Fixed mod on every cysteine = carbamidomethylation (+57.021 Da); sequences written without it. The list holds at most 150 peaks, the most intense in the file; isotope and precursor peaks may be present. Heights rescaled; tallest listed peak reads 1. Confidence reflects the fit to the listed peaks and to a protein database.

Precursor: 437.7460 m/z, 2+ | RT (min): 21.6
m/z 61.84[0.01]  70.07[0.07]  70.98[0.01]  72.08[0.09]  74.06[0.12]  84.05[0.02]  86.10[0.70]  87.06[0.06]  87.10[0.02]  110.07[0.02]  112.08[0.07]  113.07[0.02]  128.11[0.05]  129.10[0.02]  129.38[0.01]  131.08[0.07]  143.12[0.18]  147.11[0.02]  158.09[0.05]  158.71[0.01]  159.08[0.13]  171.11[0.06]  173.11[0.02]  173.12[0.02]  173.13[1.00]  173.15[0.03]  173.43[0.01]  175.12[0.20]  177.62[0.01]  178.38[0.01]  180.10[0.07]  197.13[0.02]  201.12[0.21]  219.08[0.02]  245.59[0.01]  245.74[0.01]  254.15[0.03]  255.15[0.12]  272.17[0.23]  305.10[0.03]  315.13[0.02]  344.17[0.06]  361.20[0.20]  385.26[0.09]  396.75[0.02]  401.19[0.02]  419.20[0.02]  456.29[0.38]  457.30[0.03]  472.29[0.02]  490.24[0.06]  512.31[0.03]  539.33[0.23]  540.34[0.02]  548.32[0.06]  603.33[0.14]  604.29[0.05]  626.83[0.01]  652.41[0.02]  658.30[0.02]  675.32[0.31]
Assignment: TGLM(ox)ALPR
Probability: 99%
Mods: oxidation on M4
Molecular formula: C37H67N11O11S
Theoretical neutral mass: 873.4742 Da
Error: +3.7 ppm
Matched intensity: 53%
Neutral mass: 873.477 Da
Assignments:
immonium P: 70.07
a1: 74.06
immonium L/I: 86.10
immonium L/I M+1: 87.10
a2: 131.08
GL-CO internal: 143.12
y1-NH3: 158.09
b2: 159.08
GL internal: 171.11
y1: 175.12
M(ox)A internal: 219.08
b3-H2O: 254.15
y2-NH3: 255.15
y2: 272.17
y3: 385.26
b4-H2O: 401.19
b4: 419.20
y4: 456.29
y4 M+1: 457.30
b5: 490.24
y5-CH4SO: 539.33
y5-CH4SO M+1: 540.34
y5: 603.33
y6-CH4SO: 652.41

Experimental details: Organism of origin: Sordaria macrospora. Conditions of this sample: genotype: wild type; medium: SWG medium. The digestion used trypsin. Acquisition: HCD on Q Exactive HF.